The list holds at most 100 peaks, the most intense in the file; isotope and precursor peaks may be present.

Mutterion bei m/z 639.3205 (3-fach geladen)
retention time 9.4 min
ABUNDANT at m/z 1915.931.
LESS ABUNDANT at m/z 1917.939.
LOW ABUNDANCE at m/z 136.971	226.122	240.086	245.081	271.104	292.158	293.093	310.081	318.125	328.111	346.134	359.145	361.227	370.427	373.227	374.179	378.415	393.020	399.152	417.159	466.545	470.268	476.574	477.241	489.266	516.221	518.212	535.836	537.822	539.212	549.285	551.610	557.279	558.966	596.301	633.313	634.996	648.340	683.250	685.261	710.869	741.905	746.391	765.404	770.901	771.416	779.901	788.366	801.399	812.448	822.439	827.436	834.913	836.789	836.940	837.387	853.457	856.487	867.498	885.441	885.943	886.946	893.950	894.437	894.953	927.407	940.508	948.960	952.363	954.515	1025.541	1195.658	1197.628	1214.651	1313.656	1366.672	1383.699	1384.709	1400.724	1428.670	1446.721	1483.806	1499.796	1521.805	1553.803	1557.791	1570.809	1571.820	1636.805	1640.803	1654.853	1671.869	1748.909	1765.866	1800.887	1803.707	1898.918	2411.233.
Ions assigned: 318.125 is a3; 328.111 is b3-H2O; 399.152 is b4-H2O; 417.159 is b4; 516.221 is b5; 596.301 is y16+++; 633.313 is parent-H2O+++; 801.399 is y7; 827.436 is y15-H2O++; 885.441 is y16-NH3++; 885.943 is y16-NH3++ 13C; 893.950 is y16++; 1197.628 is y10-NH3; 1214.651 is y10; 1383.699 is y12-NH3; 1384.709 is y12-NH3 13C; 1400.724 is y12; 1499.796 is y13; 1553.803 is y14-NH3; 1557.791 is b14; 1570.809 is y14; 1571.820 is y14 13C; 1654.853 is b15; 1671.869 is y15; 1765.866 is b16-NH3; 1915.931 is parent
Call: (ac)-SDTAVADTRRLNSKPQD
How sure: very strong
Mods: acetylation on the N-terminus
Mass error: +0.1 ppm
Share of listed intensity explained: 67%
Protein: Sorting nexin-12 (Snx12, O70493)
Protein positions: 2-18
Measured neutral mass: 1914.940 Da

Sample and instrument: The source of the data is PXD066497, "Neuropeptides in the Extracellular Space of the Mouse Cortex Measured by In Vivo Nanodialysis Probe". The sample was sourced from Mus musculus. Keep in mind that nobody digested this sample with a protease before measuring it. Data acquired on timsTOF Pro.